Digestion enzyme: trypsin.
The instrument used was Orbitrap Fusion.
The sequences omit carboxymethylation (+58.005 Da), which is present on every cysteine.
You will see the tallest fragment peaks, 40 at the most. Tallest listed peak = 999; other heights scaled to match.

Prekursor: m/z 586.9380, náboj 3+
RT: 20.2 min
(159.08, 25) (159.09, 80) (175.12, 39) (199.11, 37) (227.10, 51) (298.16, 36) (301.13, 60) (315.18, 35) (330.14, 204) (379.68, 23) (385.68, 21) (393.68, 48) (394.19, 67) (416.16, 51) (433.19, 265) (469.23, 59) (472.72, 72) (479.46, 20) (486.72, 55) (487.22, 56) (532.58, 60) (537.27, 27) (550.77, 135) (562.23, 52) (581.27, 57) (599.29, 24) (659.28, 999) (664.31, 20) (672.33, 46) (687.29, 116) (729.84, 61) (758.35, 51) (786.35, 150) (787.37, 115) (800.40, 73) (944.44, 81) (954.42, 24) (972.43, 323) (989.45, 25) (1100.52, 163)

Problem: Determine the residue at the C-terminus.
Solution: Residue: arginine (R).

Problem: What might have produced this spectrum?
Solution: {"YHDRDVWKPEPCR": "99%"}

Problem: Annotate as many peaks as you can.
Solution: 159.09 is Imm-W; 175.12 is y1; 199.11 is PE-CO internal; 227.10 is PE internal; 301.13 is b2; 315.18 is WK internal; 330.14 is y5²⁺; 385.68 is y6-NH3²⁺; 393.68 is b6²⁺; 394.19 is y6²⁺; 416.16 is b3; 433.19 is y3; 486.72 is b7²⁺; 487.22 is y7²⁺; 532.58 is y12³⁺; 550.77 is b8²⁺; 562.23 is y4; 581.27 is p-NH3³⁺; 599.29 is b9²⁺; 659.28 is y5; 672.33 is y10²⁺; 687.29 is b5; 729.84 is y11²⁺; 758.35 is a6; 786.35 is b6; 787.37 is y6; 944.44 is a7; 954.42 is b7-H2O; 972.43 is b7; 1100.52 is b8